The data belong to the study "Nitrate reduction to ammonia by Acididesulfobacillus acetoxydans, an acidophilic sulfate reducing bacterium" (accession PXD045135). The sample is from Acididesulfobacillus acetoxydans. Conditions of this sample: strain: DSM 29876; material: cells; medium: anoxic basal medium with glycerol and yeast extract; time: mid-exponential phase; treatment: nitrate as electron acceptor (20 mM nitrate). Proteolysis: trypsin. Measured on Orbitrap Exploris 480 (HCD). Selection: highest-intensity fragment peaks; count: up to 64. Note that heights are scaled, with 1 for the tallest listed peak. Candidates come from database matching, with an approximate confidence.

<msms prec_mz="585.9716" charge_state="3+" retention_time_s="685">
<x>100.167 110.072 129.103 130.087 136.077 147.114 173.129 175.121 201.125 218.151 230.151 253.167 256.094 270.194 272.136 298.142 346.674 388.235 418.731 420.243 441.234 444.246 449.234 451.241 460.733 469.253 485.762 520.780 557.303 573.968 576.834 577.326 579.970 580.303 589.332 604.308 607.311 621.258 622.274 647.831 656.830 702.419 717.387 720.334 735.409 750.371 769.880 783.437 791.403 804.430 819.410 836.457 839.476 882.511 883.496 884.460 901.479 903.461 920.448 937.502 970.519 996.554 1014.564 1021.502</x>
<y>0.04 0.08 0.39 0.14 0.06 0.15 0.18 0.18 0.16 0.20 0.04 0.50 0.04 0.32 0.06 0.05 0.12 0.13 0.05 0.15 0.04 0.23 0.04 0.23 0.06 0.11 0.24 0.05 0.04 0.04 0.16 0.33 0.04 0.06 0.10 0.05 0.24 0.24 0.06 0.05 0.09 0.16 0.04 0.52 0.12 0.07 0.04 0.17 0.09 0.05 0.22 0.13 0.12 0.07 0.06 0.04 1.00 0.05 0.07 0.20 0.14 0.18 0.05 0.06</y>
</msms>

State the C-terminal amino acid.
Lysine, K.

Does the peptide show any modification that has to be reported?
No modifications to list.

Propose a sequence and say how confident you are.
AYRDDVVTTKYPEAK - confident, 99%

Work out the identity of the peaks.
129.10 = y1-H2O; 130.09 = y1-NH3; 136.08 = immonium Y; 147.11 = y1; 201.13 = y2-NH3; 218.15 = y2; 298.14 = internal PEA; 418.73 = y7++; 444.25 = y4; 460.73 = b8++; 469.25 = y8++; 579.97 = p-H2O+++; 580.30 = p-NH3+++; 607.31 = y5; 621.26 = b5; 647.83 = b11-H2O++; 656.83 = b11++; 717.39 = y6-H2O; 720.33 = b6; 735.41 = y6; 769.88 = b13++; 791.40 = a7; 819.41 = b7; 836.46 = y7; 920.45 = b8; 937.50 = y8; 1021.50 = b9
Likely also present: LRPSLSEVNR, charge 2, m/z 585.84; its peaks: 175.12 = y1; 270.19 = b2; 388.24 = y3; 604.31 = y5; 783.44 = b7; 882.51 = b8; 901.48 = y8; 996.55 = b9